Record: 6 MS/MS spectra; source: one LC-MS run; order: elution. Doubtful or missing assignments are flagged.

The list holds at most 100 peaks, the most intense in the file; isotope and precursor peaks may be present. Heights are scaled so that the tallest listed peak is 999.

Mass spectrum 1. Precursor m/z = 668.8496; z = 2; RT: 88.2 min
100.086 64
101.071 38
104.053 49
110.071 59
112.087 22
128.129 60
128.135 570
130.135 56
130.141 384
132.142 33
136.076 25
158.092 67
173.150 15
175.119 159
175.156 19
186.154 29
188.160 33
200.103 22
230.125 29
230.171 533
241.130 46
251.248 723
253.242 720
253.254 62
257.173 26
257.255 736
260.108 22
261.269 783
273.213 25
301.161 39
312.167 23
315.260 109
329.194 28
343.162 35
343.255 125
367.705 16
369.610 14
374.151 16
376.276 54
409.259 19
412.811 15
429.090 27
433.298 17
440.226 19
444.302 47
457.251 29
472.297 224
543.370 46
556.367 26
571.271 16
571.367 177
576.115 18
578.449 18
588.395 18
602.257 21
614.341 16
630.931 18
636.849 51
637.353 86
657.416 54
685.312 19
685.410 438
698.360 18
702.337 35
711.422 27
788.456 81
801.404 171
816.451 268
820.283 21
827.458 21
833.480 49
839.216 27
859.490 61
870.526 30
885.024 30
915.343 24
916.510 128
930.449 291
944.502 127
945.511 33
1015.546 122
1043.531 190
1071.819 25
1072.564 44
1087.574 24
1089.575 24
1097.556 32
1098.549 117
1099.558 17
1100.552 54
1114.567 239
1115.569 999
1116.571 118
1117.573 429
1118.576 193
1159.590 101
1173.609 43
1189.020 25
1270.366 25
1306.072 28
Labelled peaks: y1+ = 175.12, b1+ = 343.26, b2+ = 472.30, b3+ = 571.37, b4+ = 685.41, b5+ = 816.45, b6+ = 944.50, b7+ = 1015.55, y1-NH3+ = 158.09, y3-CH4SO+ = 329.19, y4-CH4SO+ = 457.25, y6-CH4SO+ = 702.34, y7-CH4SO+ = 801.40, y8-CH4SO+ = 930.45, a1+ = 315.26, a2+ = 444.30, a3+ = 543.37, a4+ = 657.42, a5+ = 788.46, a6+ = 916.51, p-CH4SO++ = 636.85, immonium Q = 101.07, immonium M = 104.05, immonium R-NH3 = 112.09, intact tag = 230.17, tag reporter = 128.13, tag reporter = 128.14, tag reporter = 130.14, tag reporter = 130.14, b6+ 13C = 945.51
Putative IDs:
1. (tmt)-LEVNMQAM(ox)R (prob. 0.99)
Calculated monoisotopic mass: 1335.6842 Da
Precursor error: +0.3 ppm
Backbone bonds with an ion: 8 of 8
Residues whose order the peaks leave open: none

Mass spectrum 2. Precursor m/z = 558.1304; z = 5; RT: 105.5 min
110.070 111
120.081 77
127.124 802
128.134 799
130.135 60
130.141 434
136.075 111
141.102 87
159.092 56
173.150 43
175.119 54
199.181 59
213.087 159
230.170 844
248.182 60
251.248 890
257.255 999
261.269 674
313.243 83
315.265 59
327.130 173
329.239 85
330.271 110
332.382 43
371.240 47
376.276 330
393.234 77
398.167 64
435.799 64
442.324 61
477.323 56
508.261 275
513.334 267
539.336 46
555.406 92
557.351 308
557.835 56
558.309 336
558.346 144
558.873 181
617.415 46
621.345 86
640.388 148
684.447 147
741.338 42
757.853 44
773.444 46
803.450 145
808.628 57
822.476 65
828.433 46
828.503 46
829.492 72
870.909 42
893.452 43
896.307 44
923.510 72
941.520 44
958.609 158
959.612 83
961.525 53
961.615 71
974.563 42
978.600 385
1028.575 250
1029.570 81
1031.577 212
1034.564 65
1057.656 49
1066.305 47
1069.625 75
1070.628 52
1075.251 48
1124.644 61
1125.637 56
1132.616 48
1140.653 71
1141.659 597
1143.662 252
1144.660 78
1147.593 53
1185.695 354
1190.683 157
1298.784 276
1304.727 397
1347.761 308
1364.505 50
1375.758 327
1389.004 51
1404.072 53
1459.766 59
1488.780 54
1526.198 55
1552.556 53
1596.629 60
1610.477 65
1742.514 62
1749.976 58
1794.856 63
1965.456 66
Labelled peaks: y1+ = 376.28, y2+ = 513.33, y3++ = 435.80, y6+ = 1185.70, y7+ = 1298.78, b1+ = 393.23, b2+ = 508.26, b3+ = 621.35, b4+ = 978.60, b6+ = 1190.68, b7+ = 1304.73, b8+ = 1375.76, a8+ = 1347.76, PDN internal = 327.13, PDNA internal = 398.17, immonium H = 110.07, immonium Y = 136.08, intact tag = 230.17, tag reporter = 127.12, tag reporter = 128.13, tag reporter = 130.14, tag reporter = 130.14
Putative IDs:
1. (tmt)-YDLK(tmt)PDNAILAEDK(tmt)HK(tmt) (prob. 0.99)
Calculated monoisotopic mass: 2785.6150 Da
Precursor error: +0.2 ppm
Backbone bonds with an ion: 12 of 15
Residues whose order the peaks leave open: P5-D6, A11-D13

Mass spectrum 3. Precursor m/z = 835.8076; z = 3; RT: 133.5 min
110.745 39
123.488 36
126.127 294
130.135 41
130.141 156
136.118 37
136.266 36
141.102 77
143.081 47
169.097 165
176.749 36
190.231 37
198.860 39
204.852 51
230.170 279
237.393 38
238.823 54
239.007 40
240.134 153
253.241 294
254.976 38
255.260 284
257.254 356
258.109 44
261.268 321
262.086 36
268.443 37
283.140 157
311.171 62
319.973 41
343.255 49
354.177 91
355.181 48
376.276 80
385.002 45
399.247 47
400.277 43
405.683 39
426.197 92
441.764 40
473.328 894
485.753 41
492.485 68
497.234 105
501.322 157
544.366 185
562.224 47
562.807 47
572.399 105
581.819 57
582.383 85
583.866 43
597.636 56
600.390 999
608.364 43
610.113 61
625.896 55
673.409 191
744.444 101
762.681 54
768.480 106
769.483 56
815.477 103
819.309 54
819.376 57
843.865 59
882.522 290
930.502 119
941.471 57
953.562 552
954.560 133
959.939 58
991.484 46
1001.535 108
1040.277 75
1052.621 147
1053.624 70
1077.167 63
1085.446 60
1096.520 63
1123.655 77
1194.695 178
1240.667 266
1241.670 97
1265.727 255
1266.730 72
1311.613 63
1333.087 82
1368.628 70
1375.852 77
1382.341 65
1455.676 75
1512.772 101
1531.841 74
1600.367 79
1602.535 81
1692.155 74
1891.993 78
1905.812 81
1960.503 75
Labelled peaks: y1+ = 376.28, y2+ = 473.33, y3+ = 544.37, y4+ = 673.41, y5+ = 744.44, y6+ = 815.48, y7+ = 930.50, y8+ = 1001.54, y11+ = 1240.67, b1+ = 343.26, b3+ = 501.32, b4+ = 600.39, b6+ = 768.48, b8+ = 882.52, b9+ = 953.56, b10+ = 1052.62, b11+ = 1123.66, b12+ = 1194.70, b13+ = 1265.73, y6-H2O++ = 399.25, b4-H2O+ = 582.38, a4+ = 572.40, PA-CO internal = 141.10, AA internal = 143.08, PA internal = 169.10, AAP internal = 240.13, AAD internal = 258.11, PAGG internal = 283.14, AAAP internal = 311.17, PAGGA internal = 354.18, PAAAD internal = 426.20, PAAADA internal = 497.23, intact tag = 230.17, tag reporter = 126.13, tag reporter = 130.14, tag reporter = 130.14, PAGGA internal 13C = 355.18, b6+ 13C = 769.48, b9+ 13C = 954.56, b10+ 13C = 1053.62, y11+ 13C = 1241.67, b13+ 13C = 1266.73
Putative IDs:
1. (tmt)-LASVPAGGAVAAAPAAADAAEAPK(tmt) (prob. 0.99)
Calculated monoisotopic mass: 2504.4004 Da
Precursor error: +0.2 ppm
Backbone bonds with an ion: 18 of 23
Residues whose order the peaks leave open: A2-S3, P5-A6, P14-A16

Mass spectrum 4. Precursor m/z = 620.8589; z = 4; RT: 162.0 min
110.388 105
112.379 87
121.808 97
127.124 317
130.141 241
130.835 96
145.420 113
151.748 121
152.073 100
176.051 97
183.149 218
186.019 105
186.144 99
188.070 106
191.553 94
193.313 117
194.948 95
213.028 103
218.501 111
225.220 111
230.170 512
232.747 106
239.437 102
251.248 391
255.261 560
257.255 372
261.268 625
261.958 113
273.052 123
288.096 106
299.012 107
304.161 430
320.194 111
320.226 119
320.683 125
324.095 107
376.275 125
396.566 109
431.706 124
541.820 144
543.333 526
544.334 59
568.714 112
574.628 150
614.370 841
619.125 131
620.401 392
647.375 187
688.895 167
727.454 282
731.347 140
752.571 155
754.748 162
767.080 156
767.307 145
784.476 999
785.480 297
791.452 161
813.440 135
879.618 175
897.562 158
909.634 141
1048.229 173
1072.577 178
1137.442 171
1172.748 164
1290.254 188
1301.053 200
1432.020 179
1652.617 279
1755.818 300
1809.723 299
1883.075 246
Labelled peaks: y2+ = 304.16, b3+ = 543.33, b4+ = 614.37, b5+ = 727.45, b6+ = 784.48, b7+ = 897.56, intact tag = 230.17, tag reporter = 127.12, tag reporter = 130.14, b3+ 13C = 544.33, b6+ 13C = 785.48
Putative IDs:
1. (tmt)-VVDALGIPIDGK(tmt)GPLGTDER (prob. 0.90)
Calculated monoisotopic mass: 2479.4052 Da
Precursor error: +0.5 ppm
Backbone bonds with an ion: 6 of 19
Residues whose order the peaks leave open: V1-D3, P8-D18, E19-R20

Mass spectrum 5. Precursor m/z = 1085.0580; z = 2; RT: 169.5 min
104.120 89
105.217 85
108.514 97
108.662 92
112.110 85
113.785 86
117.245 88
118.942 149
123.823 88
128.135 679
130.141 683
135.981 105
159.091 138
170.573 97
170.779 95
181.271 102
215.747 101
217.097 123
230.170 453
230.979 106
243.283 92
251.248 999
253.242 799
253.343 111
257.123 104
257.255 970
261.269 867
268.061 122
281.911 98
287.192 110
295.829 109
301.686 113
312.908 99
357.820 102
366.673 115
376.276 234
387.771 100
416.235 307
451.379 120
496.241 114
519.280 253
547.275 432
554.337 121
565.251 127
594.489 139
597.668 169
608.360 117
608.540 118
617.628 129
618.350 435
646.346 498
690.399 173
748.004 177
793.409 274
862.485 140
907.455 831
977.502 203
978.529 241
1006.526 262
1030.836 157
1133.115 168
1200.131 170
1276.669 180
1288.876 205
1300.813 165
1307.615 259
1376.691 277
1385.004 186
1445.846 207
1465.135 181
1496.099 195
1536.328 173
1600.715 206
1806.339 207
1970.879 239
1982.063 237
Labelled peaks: y1+ = 376.28, y4+ = 690.40, y6+ = 862.49, y7+ = 977.50, y10+ = 1376.69, b1+ = 287.19, b2+ = 416.24, b3+ = 547.28, b4+ = 646.35, b5+ = 793.41, b6+ = 907.46, b7+ = 1006.53, a3+ = 519.28, a4+ = 618.35, a7+ = 978.53, AGQ internal = 257.12, immonium W = 159.09, intact tag = 230.17, tag reporter = 128.14, tag reporter = 130.14
Putative IDs:
1. (tmt)-GEMVFNVWDTAGQEK(tmt) (prob. 0.99)
Calculated monoisotopic mass: 2168.0978 Da
Precursor error: +1.7 ppm
Backbone bonds with an ion: 11 of 14
Residues whose order the peaks leave open: T10-A11, G12-E14

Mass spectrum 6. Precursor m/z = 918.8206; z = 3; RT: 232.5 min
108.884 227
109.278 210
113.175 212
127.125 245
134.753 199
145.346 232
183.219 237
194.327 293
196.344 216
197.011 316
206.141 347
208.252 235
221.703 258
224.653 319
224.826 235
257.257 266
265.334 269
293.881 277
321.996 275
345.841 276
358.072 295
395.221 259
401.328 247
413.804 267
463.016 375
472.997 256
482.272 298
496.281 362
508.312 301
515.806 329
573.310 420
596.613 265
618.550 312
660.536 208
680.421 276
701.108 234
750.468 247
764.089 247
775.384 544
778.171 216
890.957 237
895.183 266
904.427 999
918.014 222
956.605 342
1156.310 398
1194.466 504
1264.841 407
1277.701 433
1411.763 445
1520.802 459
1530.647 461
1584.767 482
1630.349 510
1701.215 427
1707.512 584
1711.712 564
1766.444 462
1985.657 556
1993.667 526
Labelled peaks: y4+ = 750.47, b3+ = 573.31, b5+ = 775.38, b6+ = 904.43, tag reporter = 127.13
Putative IDs:
1. (tmt)-VEDMAELTC(cam)LNEASVLFNLK(tmt) (prob. 0.55)
2. something unlisted (prob. 0.45)

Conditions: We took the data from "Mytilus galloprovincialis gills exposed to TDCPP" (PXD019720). In terms of species, the sample is from Mytilus galloprovincialis. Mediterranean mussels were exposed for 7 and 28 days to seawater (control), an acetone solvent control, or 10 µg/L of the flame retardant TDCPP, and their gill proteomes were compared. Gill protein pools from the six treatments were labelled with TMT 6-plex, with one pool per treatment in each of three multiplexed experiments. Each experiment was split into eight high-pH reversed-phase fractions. The digesting enzyme was trypsin. Data were collected on LTQ Orbitrap Elite.